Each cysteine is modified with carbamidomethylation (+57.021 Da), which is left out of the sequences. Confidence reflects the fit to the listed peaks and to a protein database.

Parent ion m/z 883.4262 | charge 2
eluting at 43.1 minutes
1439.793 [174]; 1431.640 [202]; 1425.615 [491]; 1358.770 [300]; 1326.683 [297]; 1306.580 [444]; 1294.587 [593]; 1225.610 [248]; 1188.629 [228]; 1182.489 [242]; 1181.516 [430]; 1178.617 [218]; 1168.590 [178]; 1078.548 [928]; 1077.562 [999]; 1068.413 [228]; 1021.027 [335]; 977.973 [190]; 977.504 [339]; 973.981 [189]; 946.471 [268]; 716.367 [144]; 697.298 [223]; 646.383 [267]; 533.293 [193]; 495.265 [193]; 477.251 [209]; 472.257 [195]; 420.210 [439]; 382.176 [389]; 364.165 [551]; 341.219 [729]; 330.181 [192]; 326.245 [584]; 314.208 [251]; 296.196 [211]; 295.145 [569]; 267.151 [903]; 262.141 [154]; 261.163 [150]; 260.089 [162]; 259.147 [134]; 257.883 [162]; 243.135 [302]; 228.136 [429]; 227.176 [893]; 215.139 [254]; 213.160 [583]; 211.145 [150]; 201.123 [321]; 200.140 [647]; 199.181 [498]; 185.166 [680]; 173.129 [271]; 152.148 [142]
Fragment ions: a2 = 200.140, b2 = 228.136, y2 = 262.141, b3 = 341.219, b4 = 472.257, y10 = 1068.413, y11 = 1181.516, y12 = 1294.587, y13 = 1425.615
Peptide: NLLMIIDMASEASDDK, probability 0.90
Monoisotopic mass: 1764.8274 Da; Mass error: +5.9 ppm; Matched intensity: 20%; Bond coverage: 6 of 15; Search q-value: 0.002; Observed mass: 1764.838 Da; Stretches of unproven order: N1-L2, D7-D14, D15-K16

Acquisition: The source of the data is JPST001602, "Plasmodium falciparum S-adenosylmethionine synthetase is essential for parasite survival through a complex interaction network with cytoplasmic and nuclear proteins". Sample conditions: organism: Plasmodium falciparum; strain: NF54; extract: streptavidin pull-down of biotinylated proteins; method: nanoLC-MS/MS Orbitrap Exploris 480 DDA positive mode. The proteins underwent trypsin digestion. The experiment used HCD for fragmentation.